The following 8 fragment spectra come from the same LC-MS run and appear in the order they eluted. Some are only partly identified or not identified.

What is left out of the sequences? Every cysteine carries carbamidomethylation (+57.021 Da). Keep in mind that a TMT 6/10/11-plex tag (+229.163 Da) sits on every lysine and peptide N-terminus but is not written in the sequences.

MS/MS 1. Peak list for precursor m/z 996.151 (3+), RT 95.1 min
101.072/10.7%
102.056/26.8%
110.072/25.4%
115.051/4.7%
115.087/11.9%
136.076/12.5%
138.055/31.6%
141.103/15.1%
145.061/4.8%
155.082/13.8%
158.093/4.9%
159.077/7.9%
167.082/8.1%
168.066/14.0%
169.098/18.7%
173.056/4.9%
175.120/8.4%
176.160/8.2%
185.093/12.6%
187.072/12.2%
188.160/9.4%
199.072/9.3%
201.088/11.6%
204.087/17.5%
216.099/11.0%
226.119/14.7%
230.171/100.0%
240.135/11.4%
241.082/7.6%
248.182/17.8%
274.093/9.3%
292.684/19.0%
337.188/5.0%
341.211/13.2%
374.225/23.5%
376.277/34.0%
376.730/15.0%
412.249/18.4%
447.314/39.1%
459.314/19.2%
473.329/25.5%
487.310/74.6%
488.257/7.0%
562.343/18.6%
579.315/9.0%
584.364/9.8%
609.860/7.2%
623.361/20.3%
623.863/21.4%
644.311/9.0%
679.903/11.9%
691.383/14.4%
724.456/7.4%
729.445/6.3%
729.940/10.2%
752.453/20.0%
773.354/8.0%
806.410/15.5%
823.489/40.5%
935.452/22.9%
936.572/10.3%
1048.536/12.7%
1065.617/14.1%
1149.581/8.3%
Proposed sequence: GSLPPAALES(+79.97)SDSTNTTIEDEDAK
Confidence: unlikely
Other possibilities: GSLPPAALESS(+79.97)DSTNTTIEDEDAK [unlikely]; GSLPPAALESSDS(+79.97)TNTTIEDEDAK [unlikely]; GSLPPAALESSDST(+79.97)NTTIEDEDAK [unlikely]
Species: Mus musculus
Annotated peaks (first sequence): y1 at 376.28, y2 at 447.31, y3 at 562.34, y4 at 691.38, y5 at 806.41, y6 at 935.45, y7 at 1048.54, y8 at 1149.58, b2 at 374.23, b3 at 487.31, b4 at 584.36, b6 at 752.45, b7 at 823.49, b8 at 936.57, b9 at 1065.62, y4-H2O 2+ at 337.19, a3 at 459.31, a6 at 724.46, int. PAA at 240.14, int. PPAALE at 579.32, imm E at 102.06, intact tag at 230.17

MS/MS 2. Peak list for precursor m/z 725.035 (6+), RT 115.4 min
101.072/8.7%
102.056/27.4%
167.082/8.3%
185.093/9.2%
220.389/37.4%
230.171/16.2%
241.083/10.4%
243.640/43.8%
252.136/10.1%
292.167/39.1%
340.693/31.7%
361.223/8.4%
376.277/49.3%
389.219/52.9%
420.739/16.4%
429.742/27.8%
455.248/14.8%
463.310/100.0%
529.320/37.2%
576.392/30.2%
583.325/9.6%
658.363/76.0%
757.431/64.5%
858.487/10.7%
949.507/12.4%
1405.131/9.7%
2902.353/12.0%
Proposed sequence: ALDEVTSSQPPPPPPPPPPTQEAQETT(+79.97)PSLDEELSK
Confidence: unlikely
Other possibilities: ALDEVTSS(+79.97)QPPPPPPPPPPTQEAQETTPSLDEELSK [unlikely]; ALDEVTS(+79.97)SQPPPPPPPPPPTQEAQETTPSLDEELSK [unlikely]
Annotated peaks (first sequence): y1 at 376.28, y2 at 463.31, y3 at 576.39, y6 at 949.51, b3 at 529.32, b4 at 658.36, b5 at 757.43, b6 at 858.49, int. PS-H2O at 167.08, int. PS at 185.09, int. PPP at 292.17, int. PPPP at 389.22, int. PPPPPP at 583.33, imm Q at 101.07, imm E at 102.06, intact tag at 230.17

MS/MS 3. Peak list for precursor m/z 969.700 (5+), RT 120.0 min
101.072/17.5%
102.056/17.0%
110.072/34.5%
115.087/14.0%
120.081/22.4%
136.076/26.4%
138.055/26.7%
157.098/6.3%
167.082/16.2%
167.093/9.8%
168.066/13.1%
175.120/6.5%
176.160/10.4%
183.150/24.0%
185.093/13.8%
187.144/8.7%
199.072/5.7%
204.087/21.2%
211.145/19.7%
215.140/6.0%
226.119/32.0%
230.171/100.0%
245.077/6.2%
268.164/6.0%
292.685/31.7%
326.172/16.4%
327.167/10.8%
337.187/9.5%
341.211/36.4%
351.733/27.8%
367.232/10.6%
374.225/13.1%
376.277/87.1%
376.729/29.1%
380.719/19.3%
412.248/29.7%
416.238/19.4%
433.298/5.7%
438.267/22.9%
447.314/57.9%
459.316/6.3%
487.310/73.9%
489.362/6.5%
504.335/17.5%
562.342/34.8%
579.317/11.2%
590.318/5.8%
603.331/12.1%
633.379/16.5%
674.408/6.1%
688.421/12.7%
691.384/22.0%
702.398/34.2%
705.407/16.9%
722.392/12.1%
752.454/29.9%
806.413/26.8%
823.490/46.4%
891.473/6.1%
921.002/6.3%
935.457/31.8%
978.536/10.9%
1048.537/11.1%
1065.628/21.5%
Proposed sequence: GSLPPAALEPQTTVIHNPVDGIKES(+79.97)SDSTNTTIEDEDAK
Confidence: unlikely
Other possibilities: GSLPPAALEPQTTVIHNPVDGIKESSDS(+79.97)TNTTIEDEDAK [unlikely]; GSLPPAALEPQTTVIHNPVDGIKESS(+79.97)DSTNTTIEDEDAK [unlikely]; GSLPPAALEPQTTVIHNPVDGIKESSDST(+79.97)NTTIEDEDAK [unlikely]
Annotated peaks (first sequence): y1 at 376.28, y2 at 447.31, y3 at 562.34, y4 at 691.38, y5 at 806.41, y6 at 935.46, y7 at 1048.54, b2 at 374.23, b3 at 487.31, b6 at 752.45, b7 at 823.49, b9 at 1065.63, b17 2+ at 978.54, y4-H2O 2+ at 337.19, a3 at 459.32, int. PQT at 327.17, int. PPAALE at 579.32, imm Q at 101.07, imm E at 102.06, imm H at 110.07, intact tag at 230.17

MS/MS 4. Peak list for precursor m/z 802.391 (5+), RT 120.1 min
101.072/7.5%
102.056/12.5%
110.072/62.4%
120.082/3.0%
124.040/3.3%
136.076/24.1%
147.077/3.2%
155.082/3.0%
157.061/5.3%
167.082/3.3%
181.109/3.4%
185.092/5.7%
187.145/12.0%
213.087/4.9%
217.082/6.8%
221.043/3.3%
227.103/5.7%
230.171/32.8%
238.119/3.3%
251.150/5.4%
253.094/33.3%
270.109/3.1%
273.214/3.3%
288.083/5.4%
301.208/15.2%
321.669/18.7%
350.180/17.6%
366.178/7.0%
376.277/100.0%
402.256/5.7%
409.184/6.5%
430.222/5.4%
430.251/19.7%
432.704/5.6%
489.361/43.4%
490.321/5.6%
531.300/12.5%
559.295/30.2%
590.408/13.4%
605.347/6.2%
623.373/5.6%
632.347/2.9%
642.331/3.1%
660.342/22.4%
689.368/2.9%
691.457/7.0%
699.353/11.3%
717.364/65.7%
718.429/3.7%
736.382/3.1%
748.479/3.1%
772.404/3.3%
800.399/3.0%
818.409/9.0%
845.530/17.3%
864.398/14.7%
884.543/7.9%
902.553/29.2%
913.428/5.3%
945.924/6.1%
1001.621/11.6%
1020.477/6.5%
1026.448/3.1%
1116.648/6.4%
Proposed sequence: AEETGM(+15.99)SSEDDGLPRS(+79.97)PPEMSLLHDVGPGTTIK
Confidence: unlikely
Other possibilities: AEETGM(+15.99)SS(+79.97)EDDGLPRSPPEMSLLHDVGPGTTIK [unlikely]; AEETGM(+15.99)S(+79.97)SEDDGLPRSPPEMSLLHDVGPGTTIK [unlikely]; AEETGM(+15.99)SSEDDGLPRSPPEMS(+79.97)LLHDVGPGTTIK [unlikely]
Species: Mus musculus
Annotated peaks (first sequence): y1 at 376.28, y2 at 489.36, y3 at 590.41, y4 at 691.46, y5 at 748.48, y6 at 845.53, y7 at 902.55, y8 at 1001.62, y9 at 1116.65, b1 at 301.21, b2 at 430.25, b3 at 559.30, b4 at 660.34, b5 at 717.36, b6 at 864.40, y7-H2O at 884.54, b4-H2O at 642.33, b5-H2O at 699.35, b6-CH4SO at 800.40, a1 at 273.21, a2 at 402.26, a3 at 531.30, a4 at 632.35, a5 at 689.37, int. GP at 155.08, int. SE at 217.08, int. PE at 227.10, int. LH at 251.15, int. HD at 253.09, int. DDG at 288.08, int. LHD at 366.18, int. HDVG at 409.18, imm E at 102.06, imm H at 110.07, intact tag at 230.17

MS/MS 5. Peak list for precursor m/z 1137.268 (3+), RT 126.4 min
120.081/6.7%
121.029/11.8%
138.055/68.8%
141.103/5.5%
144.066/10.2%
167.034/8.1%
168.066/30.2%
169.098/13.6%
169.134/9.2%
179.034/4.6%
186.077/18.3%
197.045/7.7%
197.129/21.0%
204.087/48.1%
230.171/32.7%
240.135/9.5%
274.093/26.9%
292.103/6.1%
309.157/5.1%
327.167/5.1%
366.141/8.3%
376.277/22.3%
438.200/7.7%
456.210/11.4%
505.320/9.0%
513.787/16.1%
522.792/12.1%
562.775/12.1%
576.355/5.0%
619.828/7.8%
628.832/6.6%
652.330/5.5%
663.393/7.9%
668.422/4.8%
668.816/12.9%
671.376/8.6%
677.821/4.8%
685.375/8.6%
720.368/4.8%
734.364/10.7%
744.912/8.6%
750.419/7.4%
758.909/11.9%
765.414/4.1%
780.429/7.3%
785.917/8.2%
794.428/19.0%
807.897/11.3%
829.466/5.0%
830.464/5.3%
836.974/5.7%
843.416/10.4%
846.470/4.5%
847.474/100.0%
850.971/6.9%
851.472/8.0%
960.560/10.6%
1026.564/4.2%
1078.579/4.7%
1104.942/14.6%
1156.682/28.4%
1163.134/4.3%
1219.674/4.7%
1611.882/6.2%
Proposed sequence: RRGSGS(+79.97)VDETLFALPAASEPVIPSSAEK
Confidence: possible
Other possibilities: RRGS(+79.97)GSVDETLFALPAASEPVIPSSAEK [possible]
Species: Mus musculus
Annotated peaks (first sequence): y1 at 376.28, y2 at 505.32, y3 at 576.36, y4 at 663.39, y5 at 750.42, y6 at 847.47, y7 at 960.56, y9 at 1156.68, y14 at 1611.88, b8 2+ at 562.78, b10 2+ at 677.82, b11 2+ at 734.36, b12 2+ at 807.90, b13 2+ at 843.42, y6-H2O at 829.47, b4-H2O at 668.42, b8-H3PO4 at 1026.56, b8-H3PO4 2+ at 513.79, b10-H3PO4 2+ at 628.83, b10-H2O 2+ at 668.82, b11-H3PO4 2+ at 685.38, b12-H3PO4 2+ at 758.91, b13-H3PO4 2+ at 794.43, b14-H3PO4 2+ at 850.97, b19-H3PO4 2+ at 1078.58, int. PA-CO at 141.10, int. PA at 169.10, int. PV-CO at 169.13, int. PV at 197.13, int. PAA at 240.14, int. PAAS at 327.17, int. PAASE at 456.21, imm F at 120.08, intact tag at 230.17, y6-H2O iso1 at 830.46, b14-H3PO4 2+ iso1 at 851.47

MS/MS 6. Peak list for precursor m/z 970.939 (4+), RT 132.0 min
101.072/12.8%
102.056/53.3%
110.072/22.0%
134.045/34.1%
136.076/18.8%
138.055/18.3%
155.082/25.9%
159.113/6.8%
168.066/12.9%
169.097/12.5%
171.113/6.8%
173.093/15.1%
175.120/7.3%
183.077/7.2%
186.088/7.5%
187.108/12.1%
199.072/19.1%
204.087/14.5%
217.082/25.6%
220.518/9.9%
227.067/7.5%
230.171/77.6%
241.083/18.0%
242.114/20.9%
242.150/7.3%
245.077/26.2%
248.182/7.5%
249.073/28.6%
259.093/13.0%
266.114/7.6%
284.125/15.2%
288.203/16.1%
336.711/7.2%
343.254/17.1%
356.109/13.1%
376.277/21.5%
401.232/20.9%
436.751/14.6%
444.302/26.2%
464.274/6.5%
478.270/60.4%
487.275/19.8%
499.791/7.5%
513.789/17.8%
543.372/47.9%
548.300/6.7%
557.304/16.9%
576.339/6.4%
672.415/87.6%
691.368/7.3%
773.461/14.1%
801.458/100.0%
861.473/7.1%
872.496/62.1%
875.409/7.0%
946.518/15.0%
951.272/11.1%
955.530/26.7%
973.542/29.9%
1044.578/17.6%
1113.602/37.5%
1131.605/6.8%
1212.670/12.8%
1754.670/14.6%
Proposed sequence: LTVEEATASVSEGGGLQGIS(+79.97)MKDSDEEDEEDD
Confidence: unlikely
Other possibilities: LTVEEATASVSEGGGLQGISMKDS(+79.97)DEEDEEDD [unlikely]; LTVEEATAS(+79.97)VSEGGGLQGISMKDSDEEDEEDD [unlikely]; LTVEEATASVS(+79.97)EGGGLQGISMKDSDEEDEEDD [unlikely]
Species: Mus musculus
Annotated peaks (first sequence): y1 at 134.05, y2 at 249.07, b1 at 343.25, b2 at 444.30, b3 at 543.37, b4 at 672.42, b5 at 801.46, b6 at 872.50, b7 at 973.54, b8 at 1044.58, b9 at 1131.61, y13-H3PO4 at 1754.67, b7-H2O at 955.53, b9-H2O at 1113.60, b10-H2O at 1212.67, a5 at 773.46, int. AT-H2O at 155.08, int. SV-CO at 159.11, int. SV-H2O at 169.10, int. GL at 171.11, int. AT at 173.09, int. QG at 186.09, int. SV at 187.11, int. SE-H2O at 199.07, int. SE at 217.08, int. DE-H2O at 227.07, int. EE-H2O at 241.08, int. LQ at 242.15, int. DE at 245.08, int. EE at 259.09, int. MKDS at 691.37, imm Q at 101.07, imm E at 102.06, intact tag at 230.17

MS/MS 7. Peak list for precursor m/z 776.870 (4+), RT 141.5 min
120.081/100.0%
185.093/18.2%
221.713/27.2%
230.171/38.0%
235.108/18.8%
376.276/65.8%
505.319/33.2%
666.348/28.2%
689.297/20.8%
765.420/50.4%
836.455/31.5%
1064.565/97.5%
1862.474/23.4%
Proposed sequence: LCYVALDFEQEM(+15.99)ATAASSSS(+79.97)LEK
Confidence: unlikely
Other possibilities: LCYVALDFEQEM(+15.99)ATAASSS(+79.97)SLEK [unlikely]; LCYVALDFEQEM(+15.99)ATAAS(+79.97)SSSLEK [unlikely]; LCYVALDFEQEM(+15.99)ATAASS(+79.97)SSLEK [unlikely]
Annotated peaks (first sequence): y1 at 376.28, y2 at 505.32, b3 at 666.35, b4 at 765.42, b5 at 836.46, b7 at 1064.57, imm F at 120.08, intact tag at 230.17

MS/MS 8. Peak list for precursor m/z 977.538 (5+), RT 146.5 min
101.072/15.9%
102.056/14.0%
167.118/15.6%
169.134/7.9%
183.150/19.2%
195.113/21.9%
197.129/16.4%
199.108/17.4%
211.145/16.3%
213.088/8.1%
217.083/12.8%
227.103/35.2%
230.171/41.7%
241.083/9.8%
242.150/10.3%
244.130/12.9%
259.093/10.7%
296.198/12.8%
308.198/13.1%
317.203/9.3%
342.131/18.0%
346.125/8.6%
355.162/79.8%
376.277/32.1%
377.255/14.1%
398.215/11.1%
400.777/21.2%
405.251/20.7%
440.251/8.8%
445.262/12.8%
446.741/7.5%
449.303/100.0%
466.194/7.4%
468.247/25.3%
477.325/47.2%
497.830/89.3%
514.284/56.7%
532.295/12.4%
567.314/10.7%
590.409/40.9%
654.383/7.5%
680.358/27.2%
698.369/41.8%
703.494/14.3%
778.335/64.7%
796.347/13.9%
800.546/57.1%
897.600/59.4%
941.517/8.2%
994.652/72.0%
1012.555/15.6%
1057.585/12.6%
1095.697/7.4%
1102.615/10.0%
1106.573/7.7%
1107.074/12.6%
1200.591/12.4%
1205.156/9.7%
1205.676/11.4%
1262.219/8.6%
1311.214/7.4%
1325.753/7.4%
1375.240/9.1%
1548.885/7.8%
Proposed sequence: SQS(+79.97)PSPPPLPEDLEKAPVVLQPEQIVSEEETPPPLLTK
Confidence: likely
Other possibilities: SQSPS(+79.97)PPPLPEDLEKAPVVLQPEQIVSEEETPPPLLTK [unlikely]
Species: Mus musculus
Annotated peaks (first sequence): y1 at 376.28, y2 at 477.33, y3 at 590.41, y4 at 703.49, y5 at 800.55, y5 2+ at 400.78, y6 at 897.60, y6 2+ at 449.30, y7 at 994.65, y7 2+ at 497.83, y8 at 1095.70, b1 at 317.20, b2 at 445.26, b5 at 796.35, b9 at 1200.59, b16 2+ at 1106.57, b3-H3PO4 at 514.28, b5-H3PO4 at 698.37, b5-H2O at 778.34, b9-H3PO4 at 1102.62, b16-H3PO4 2+ at 1057.59, b21-H3PO4 2+ at 1325.75, int. PP-CO at 167.12, int. PV-CO at 169.13, int. PL-CO at 183.15, int. PP at 195.11, int. PV at 197.13, int. TP at 199.11, int. PL at 211.15, int. SE at 217.08, int. PE at 227.10, int. EE-H2O at 241.08, int. LQ at 242.15, int. EE at 259.09, int. PVV at 296.20, int. PPL at 308.20, int. PED at 342.13, int. SEE at 346.13, int. QPE at 355.16, int. PPPL at 405.25, int. LQPE at 468.25, int. PEQIV at 567.31, int. PEDLEK at 941.52, imm Q at 101.07, imm E at 102.06, intact tag at 230.17, b16 2+ iso1 at 1107.07

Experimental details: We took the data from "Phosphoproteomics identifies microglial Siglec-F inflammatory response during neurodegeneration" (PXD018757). Derived from Mus musculus. Sample details: method: TMT labelled, phosphopeptide enrichment, LC-MS/MS. The protease used was trypsin. Fragmentation by HCD.